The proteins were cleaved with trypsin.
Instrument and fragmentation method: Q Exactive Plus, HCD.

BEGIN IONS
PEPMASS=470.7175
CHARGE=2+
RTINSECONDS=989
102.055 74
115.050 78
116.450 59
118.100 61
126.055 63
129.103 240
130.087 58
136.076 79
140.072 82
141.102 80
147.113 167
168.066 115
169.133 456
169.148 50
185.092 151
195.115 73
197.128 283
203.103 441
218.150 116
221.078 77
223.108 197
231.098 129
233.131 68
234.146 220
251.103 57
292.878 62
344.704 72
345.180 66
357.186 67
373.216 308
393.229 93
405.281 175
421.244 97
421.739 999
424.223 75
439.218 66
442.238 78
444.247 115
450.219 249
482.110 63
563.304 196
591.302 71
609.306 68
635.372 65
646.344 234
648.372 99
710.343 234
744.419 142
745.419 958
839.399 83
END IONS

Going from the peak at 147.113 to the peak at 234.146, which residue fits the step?
Gap 87.033: serine (S), residue mass 87.032.

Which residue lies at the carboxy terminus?
Lysine, symbol K.

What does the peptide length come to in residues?
8 residues in total.

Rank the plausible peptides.
TEM[Oxidation]LSESK 0.99

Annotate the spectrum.
* 147.11 = y1 +K
* 234.15 = y2 +S
* 450.22 = y4 +SE
* 563.30 = y5 +L
* 710.34 = y6 +M[Oxidation]
* 231.10 = b2 +TE
* 129.10 = y1-H2O
* 130.09 = y1-NH3
* 345.18 = y3-H2O
* 646.34 = y6-CH4SO
* 203.10 = a2
* 102.06 = imm. E

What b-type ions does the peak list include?
b2.

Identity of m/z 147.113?
m/z 147.113 represents y1, namely the last residue (K), charge 1+.

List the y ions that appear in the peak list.
y1, y2, y4, y5 and y6.